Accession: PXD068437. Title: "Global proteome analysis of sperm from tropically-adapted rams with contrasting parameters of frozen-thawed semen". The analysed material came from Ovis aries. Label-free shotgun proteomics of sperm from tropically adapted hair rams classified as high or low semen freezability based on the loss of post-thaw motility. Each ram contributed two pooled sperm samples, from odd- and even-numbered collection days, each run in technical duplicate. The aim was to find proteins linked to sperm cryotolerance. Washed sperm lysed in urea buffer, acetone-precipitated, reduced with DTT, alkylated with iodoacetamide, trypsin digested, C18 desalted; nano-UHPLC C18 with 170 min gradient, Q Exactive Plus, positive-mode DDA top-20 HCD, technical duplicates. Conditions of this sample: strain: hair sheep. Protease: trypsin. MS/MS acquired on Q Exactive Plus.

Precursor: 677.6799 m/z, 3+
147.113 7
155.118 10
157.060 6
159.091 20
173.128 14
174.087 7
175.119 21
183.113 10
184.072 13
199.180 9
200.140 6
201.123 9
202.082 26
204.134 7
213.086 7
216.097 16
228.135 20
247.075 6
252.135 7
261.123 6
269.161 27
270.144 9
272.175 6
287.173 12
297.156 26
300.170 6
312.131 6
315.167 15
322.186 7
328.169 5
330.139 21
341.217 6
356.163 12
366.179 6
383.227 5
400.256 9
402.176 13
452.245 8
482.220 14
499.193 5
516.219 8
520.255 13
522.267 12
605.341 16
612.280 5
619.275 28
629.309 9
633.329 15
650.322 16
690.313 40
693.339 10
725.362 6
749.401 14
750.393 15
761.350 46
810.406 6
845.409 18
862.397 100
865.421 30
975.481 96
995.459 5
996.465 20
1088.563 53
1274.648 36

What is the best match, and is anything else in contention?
{"GGSLLNSQWLLTAAHC(cam)FR": 0.99}

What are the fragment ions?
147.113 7 ?
155.118 10 ?
157.060 6 ?
159.091 20 immonium W
173.128 14 internal SL-CO
174.087 7 a3+
175.119 21 y1+
183.113 10 internal SL-H2O
184.072 13 b3-H2O+
199.180 9 ?
200.140 6 internal LN-CO
201.123 9 internal SL
202.082 26 b3+
204.134 7 ?
213.086 7 ?
216.097 16 internal SQ
228.135 20 internal LN
247.075 6 ?
252.135 7 ?
261.123 6 ?
269.161 27 ?
270.144 9 ?
272.175 6 internal WL-CO
287.173 12 a4+
297.156 26 b4-H2O+
300.170 6 internal WL
312.131 6 internal NSQ-H2O
315.167 15 b4+
322.186 7 y2+
328.169 5 ?
330.139 21 internal NSQ
341.217 6 internal LLN
356.163 12 ?
366.179 6 ?
383.227 5 ?
400.256 9 ?
402.176 13 internal SQW
452.245 8 ?
482.220 14 y3+
499.193 5 ?
516.219 8 internal NSQW
520.255 13 ?
522.267 12 ?
605.341 16 ?
612.280 5 ?
619.275 28 y4+
629.309 9 y10-NH3++
633.329 15 ?
650.322 16 ?
690.313 40 y5+
693.339 10 y11-NH3++
725.362 6 ?
749.401 14 ?
750.393 15 ?
761.350 46 y6+
810.406 6 ?
845.409 18 ?
862.397 100 y7+
865.421 30 ?
975.481 96 y8+
995.459 5 ?
996.465 20 ?
1088.563 53 y9+
1274.648 36 y10+

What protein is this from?
Acrosin (ACR, Q9GL10), residues 72 to 89; number of other genes with the same peptide: 1.

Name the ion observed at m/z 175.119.
m/z 175.119 = y1+; the last residue (R), charge 1+.

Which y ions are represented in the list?
y1, y2, y3, y4, y5, y6, y7, y8, y9 and y10.